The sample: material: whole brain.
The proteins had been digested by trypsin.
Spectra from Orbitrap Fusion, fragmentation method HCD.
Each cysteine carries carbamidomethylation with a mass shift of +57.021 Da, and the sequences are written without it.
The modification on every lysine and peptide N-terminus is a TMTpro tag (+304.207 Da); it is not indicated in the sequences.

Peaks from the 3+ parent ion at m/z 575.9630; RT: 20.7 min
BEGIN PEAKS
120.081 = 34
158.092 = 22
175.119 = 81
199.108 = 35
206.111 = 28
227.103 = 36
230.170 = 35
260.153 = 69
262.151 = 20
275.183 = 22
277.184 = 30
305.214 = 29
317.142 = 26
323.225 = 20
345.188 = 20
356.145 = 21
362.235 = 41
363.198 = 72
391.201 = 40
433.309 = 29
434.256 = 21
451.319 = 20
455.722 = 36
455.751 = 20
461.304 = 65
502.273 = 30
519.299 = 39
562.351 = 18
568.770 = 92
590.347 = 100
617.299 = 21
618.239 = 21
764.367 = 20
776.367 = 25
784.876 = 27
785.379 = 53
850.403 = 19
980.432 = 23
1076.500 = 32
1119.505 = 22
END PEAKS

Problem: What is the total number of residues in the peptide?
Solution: 12 amino acid residues.

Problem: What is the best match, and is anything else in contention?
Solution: GVEPEEFDRTSR (firm, 99%)

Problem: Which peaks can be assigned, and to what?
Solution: 590.347 is b3, 568.770 is y9^2+, 175.119 is y1, 363.198 is y3, 260.153 is y4^2+, 461.304 is b2, 362.235 is b1, 391.201 is y6^2+, 519.299 is y4, 455.722 is y7^2+, 227.103 is int EP, 199.108 is int EP-CO, 120.081 is immonium F, 502.273 is y4-NH3, 305.214 is tag ion, 433.309 is a2, 158.092 is y1-NH3, 1119.505 is y9-NH3, 617.299 is y5-NH3, 618.239 is int PEEFD, 356.145 is int EPE, 764.367 is y6-NH3, 262.151 is y2, 345.188 is y3-H2O, 562.351 is a3

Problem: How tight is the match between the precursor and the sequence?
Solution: The deviation from the calculated m/z of 575.9624 is +1.0 ppm.